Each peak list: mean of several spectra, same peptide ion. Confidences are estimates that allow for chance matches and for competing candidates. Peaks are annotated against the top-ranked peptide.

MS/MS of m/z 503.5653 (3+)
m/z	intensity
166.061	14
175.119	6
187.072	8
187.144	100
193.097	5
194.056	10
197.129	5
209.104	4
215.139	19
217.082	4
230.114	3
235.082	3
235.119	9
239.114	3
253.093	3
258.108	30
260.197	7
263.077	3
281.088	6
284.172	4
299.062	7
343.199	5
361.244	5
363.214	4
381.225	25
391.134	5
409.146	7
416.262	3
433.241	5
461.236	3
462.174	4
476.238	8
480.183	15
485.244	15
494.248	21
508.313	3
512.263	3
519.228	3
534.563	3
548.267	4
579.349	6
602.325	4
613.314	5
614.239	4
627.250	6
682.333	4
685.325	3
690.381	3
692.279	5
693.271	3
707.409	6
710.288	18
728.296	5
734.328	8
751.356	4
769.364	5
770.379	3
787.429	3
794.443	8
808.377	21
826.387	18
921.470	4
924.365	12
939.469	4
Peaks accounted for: 284.17 y2 +HK; 381.23 y3 +P; 512.26 y4 +M; 613.31 y5 +T; 924.37 y8 +GSS[Phospho]; 519.23 y9++ +I; 215.14 b2 +TI; 343.20 b4 +AG; 363.21 y3-H2O; 494.25 y4-H2O; 682.33 y6-H3PO4; 769.36 y7-H3PO4; 826.39 y8-H3PO4; 939.47 y9-H3PO4; 197.13 b2-H2O; 187.14 a2; 258.11 internal AGE; 770.38 y7-H3PO4 M+1
Likeliest peptide: TIAGEIGSS[Phospho]TMPHK 0.55; else TIAGEIGS[Phospho]STMPHK 0.35; else TIAGEIGSST[Phospho]MPHK 0.05
From protein: Adenylosuccinate lyase (purB, P0AB89) | Location: 288-301

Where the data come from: organism=Escherichia coli. Peptide fragmentation: HCD.